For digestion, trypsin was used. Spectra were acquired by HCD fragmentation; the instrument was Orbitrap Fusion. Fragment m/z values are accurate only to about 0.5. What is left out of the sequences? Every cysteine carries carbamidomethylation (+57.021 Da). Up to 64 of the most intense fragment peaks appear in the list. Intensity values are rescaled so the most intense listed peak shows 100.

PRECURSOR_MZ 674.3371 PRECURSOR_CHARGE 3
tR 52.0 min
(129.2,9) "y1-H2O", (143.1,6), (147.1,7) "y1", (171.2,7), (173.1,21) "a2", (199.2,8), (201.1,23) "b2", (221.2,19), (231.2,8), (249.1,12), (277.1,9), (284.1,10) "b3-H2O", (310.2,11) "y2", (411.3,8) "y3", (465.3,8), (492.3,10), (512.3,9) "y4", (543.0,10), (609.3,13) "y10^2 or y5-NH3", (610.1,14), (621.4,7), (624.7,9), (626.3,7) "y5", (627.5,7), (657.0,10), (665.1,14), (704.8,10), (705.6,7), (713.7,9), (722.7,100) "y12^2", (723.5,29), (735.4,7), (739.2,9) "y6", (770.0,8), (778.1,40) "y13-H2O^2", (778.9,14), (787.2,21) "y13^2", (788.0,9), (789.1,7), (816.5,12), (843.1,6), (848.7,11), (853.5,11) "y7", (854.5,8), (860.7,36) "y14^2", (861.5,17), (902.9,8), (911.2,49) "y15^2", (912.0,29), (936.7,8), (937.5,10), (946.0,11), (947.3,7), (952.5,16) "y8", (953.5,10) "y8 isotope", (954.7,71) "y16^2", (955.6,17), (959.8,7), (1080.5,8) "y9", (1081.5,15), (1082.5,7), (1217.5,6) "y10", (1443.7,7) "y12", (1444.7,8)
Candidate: ISTFEPEHQVNLNTTYK 0.99
Modified residues: none; Calculated monoisotopic mass: 2019.9902 Da; Error: -0.3 ppm; Explained intensity: 53%; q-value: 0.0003; Observed mass: 2019.989 Da; Residues whose order the peaks leave open: P6-E7